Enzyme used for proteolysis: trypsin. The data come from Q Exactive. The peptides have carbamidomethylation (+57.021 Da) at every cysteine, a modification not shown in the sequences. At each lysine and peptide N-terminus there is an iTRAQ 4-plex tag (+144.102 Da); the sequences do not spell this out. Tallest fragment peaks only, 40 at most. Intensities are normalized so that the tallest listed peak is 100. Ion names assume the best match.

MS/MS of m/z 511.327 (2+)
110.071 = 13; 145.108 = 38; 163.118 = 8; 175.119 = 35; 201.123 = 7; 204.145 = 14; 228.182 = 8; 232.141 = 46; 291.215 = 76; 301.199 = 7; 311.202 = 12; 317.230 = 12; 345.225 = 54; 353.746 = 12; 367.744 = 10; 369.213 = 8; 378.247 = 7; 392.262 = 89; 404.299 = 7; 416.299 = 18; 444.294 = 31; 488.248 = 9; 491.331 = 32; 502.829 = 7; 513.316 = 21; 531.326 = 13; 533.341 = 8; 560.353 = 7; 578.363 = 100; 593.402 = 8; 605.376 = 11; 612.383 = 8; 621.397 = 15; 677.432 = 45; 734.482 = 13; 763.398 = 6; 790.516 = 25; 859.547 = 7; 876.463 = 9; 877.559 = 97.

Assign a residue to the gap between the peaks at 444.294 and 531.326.
Gap 87.032: serine (S), residue mass 87.032.

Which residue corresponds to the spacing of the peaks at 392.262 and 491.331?
Observed difference: 99.069. Matching residue: valine (V). Residue mass: 99.068.

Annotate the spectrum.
{"y1 +K": 291.215, "y2 +T": 392.262, "y3 +V": 491.331, "y4 +S": 578.363, "y5 +V": 677.432, "y6 +L": 790.516, "b1 +S": 232.141, "b2 +L": 345.225, "b3 +V": 444.294, "b4 +S": 531.326, "y4-18": 560.353, "b4-18": 513.316, "b5-18": 612.383, "a1": 204.145, "a2": 317.230, "a3": 416.299, "internal VT": 201.123, "intact tag": 145.108}

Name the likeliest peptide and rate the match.
SLVSVTK, probability 98%